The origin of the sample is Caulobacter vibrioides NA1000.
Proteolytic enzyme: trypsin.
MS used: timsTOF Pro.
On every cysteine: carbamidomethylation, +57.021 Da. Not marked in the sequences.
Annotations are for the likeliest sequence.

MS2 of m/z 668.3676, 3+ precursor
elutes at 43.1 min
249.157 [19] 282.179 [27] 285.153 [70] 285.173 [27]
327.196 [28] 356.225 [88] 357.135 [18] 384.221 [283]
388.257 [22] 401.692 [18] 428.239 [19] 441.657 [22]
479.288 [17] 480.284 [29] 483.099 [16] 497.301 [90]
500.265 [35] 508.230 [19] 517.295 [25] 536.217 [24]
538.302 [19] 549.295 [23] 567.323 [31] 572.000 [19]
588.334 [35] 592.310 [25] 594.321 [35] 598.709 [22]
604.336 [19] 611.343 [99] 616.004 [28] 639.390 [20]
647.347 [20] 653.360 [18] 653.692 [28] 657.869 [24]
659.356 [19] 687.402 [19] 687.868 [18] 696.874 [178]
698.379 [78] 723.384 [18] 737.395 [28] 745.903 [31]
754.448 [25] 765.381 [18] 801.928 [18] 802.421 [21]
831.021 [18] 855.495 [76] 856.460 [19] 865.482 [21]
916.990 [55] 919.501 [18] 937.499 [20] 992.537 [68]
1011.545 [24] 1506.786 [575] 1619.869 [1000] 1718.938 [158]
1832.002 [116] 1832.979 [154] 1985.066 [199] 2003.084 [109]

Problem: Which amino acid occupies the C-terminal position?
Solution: The residue is lysine (K).

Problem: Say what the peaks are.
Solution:
  285.15 b_3
  356.23 a_4
  384.22 b_4
  388.26 y_4
  479.29 b_5-H2O
  480.28 b_5-NH3
  497.30 b_5
  500.27 y_5-NH3
  517.30 y_5
  538.30 y_11-H2O(2+)
  588.33 y_6
  594.32 b_6-NH3
  611.34 b_6
  659.36 y_13-H2O(2+)
  687.40 y_7
  687.87 y_14-H2O(2+)
  696.87 y_14(2+)
  801.93 y_16-NH3(2+)
  855.50 y_9
  916.99 y_18(2+)
  992.54 y_10
  1011.55 b_10
  1506.79 y_15
  1619.87 y_16
  1718.94 y_17
  1832.98 y_18
  2003.08 precursor

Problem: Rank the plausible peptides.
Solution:
  GLNVLNGELTHPAVAEALGK (confident)

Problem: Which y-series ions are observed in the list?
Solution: y4, y5, y6, y7, y9, y10, y14, y15, y16, y17 and y18.